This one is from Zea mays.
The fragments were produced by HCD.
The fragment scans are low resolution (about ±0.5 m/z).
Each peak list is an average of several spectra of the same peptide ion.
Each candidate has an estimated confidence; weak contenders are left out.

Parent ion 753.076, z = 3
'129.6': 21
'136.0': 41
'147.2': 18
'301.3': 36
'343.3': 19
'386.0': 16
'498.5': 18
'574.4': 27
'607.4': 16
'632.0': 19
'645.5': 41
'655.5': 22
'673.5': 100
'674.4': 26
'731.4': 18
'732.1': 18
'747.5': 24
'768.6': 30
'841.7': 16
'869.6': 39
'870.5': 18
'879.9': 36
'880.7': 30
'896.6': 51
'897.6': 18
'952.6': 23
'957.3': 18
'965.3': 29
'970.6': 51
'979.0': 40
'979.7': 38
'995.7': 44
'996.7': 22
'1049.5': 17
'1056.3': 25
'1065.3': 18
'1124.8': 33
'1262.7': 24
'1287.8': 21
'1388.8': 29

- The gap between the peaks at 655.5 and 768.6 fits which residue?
  The residue mass of leucine or isoleucine (L/I) is 113.1, which matches the gap of 113.1.

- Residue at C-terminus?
  Lysine, i.e. K.

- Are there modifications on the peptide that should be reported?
  Affirmative: carbamidomethylation on C5.

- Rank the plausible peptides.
  1) RGISC(+57.02)VPVTYEVQLRPTPGK 99%

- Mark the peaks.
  {"Imm-Y": 136.0, "y1": 147.2, "y3": 301.3, "b7(2+)": 386.0, "y9(2+)": 498.5, "b5": 574.4, "b11(2+)": 632.0, "a6": 645.5, "y6": 655.5, "b6": 673.5, "b6 iso1": 674.4, "parent-H2O(3+)": 747.5, "y7": 768.6, "a8": 841.7, "b8": 869.6, "b8 iso1": 870.5, "b15(2+)": 879.9, "y8": 896.6, "y8 iso1": 897.6, "b9-H2O": 952.6, "y17-H2O(2+)": 957.3, "b9": 970.6, "b17(2+)": 979.0, "y9": 995.7, "y9 iso1": 996.7, "b19(2+)": 1056.3, "y10": 1124.8, "b11": 1262.7, "y11": 1287.8, "y12": 1388.8}

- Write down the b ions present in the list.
  b5, b6, b7, b8, b9, b11, b15, b17 and b19.